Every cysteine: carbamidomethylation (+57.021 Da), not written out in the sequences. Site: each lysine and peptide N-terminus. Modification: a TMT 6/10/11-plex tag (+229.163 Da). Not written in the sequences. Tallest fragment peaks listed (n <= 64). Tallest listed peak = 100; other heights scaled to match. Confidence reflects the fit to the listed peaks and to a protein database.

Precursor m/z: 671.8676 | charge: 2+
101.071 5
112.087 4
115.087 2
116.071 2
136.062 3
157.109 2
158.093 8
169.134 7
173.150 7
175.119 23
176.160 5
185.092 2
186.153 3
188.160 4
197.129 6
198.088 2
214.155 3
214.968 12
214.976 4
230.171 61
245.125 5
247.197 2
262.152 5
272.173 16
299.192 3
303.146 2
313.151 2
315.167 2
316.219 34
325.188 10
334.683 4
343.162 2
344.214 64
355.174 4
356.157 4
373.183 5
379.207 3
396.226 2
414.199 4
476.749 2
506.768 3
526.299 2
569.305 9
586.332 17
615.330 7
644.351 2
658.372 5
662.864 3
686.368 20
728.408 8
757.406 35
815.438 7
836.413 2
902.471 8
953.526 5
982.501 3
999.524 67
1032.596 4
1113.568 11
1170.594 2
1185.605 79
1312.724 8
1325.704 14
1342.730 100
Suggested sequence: NPSSAAPVQSR, probability 0.99
Elemental formula: C53[13C]4H96N17[15N]O19; Theoretical neutral mass: 1341.7204 Da; Matched intensity: 72%; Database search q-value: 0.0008; From protein: Protein transport protein Sec16A (SEC16A, O15027); Protein positions: 772-782; Organism: Homo sapiens; Neutral mass: 1341.721 Da; Order not fixed by the main ion series: P7-V8
Ions assigned: 101.071 [immonium Q], 112.087 [immonium R-NH3], 157.109 [y1-H2O], 158.093 [y1-NH3], 169.134 [internal PV-CO], 175.119 [y1], 185.092 [internal PS], 197.129 [internal PV], 230.171 [intact tag], 245.125 [y2-NH3], 262.152 [y2], 315.167 [internal VQS], 316.219 [a1], 325.188 [internal PVQ], 343.162 [internal PSSA], 344.214 [b1], 373.183 [y3-NH3], 396.226 [internal APVQ], 414.199 [internal PSSAA], 569.305 [y5-NH3], 586.332 [y5], 615.330 [b4], 658.372 [a5], 662.864 [parent-H2O^2+], 686.368 [b5], 728.408 [y7], 757.406 [b6], 815.438 [y8], 902.471 [y9], 953.526 [b8], 982.501 [y10-NH3], 999.524 [y10], 1342.730 [parent]

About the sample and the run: This one is from Homo sapiens. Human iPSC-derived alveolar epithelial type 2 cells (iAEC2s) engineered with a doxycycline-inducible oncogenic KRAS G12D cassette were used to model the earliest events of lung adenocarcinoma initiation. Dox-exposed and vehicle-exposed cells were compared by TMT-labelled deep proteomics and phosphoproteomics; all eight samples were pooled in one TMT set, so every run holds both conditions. The sample: strain: iPSC line with NKX2-1 GFP and SFTPC tdTomato reporters; material: iPSC-derived alveolar epithelial type 2 cells; genotype: doxycycline-inducible KRAS G12D in AAVS1; extract: whole proteome; tmt mix: doxycycline vs vehicle. Proteins were digested with trypsin. The experiment used Q Exactive HF-X as its mass spectrometer. Peaks come from MaxQuant's processed lists, in which most multiply charged fragments are given as 1+.